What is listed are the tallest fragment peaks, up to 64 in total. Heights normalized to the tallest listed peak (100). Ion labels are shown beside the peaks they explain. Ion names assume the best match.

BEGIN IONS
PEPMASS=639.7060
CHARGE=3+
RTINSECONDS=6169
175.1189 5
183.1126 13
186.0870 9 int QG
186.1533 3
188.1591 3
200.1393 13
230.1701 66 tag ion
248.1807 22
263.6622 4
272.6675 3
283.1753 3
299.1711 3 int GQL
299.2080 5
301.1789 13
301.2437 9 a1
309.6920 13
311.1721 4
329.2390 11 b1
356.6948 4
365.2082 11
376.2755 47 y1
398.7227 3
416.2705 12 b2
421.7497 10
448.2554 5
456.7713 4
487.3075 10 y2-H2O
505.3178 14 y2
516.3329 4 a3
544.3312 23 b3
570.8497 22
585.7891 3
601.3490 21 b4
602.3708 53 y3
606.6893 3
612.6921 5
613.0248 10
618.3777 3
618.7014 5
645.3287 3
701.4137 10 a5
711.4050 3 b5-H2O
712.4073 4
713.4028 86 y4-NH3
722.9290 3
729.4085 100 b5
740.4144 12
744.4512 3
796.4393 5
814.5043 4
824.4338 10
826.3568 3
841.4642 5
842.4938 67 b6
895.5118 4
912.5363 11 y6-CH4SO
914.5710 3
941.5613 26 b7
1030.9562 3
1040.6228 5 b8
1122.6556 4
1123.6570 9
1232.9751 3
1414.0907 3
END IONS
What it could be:
1) (+229.16)-VSQGQLVVM(+15.99)QPEK(+229.16) (90%)
Modifications: a TMT 6/10/11-plex tag on the N-terminus, oxidation on M9 and a TMT 6/10/11-plex tag on K13
Monoisotopic mass: 1916.0807 Da
Precursor mass error: +8.1 ppm
Intensity explained: 69%
Cleavages seen: 11 of 12
Source protein: Protein disulfide-isomerase A4 (PDIA4, P13667)
Protein's organism: Homo sapiens

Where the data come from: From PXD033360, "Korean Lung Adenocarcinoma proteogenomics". The sample derives from Homo sapiens. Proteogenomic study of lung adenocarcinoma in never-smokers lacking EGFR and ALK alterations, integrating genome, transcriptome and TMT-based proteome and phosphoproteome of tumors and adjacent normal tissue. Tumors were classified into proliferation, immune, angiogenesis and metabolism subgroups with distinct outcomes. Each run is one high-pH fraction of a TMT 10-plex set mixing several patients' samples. Recorded for this sample: material: lung tissue; clinical group: never-smoker lung adenocarcinoma without EGFR or ALK alteration; extract: tryptic peptides, high-pH reversed-phase fraction, global proteome; fraction: 3. The digest was prepared with trypsin. Fragmentation: HCD; instrument: Q Exactive.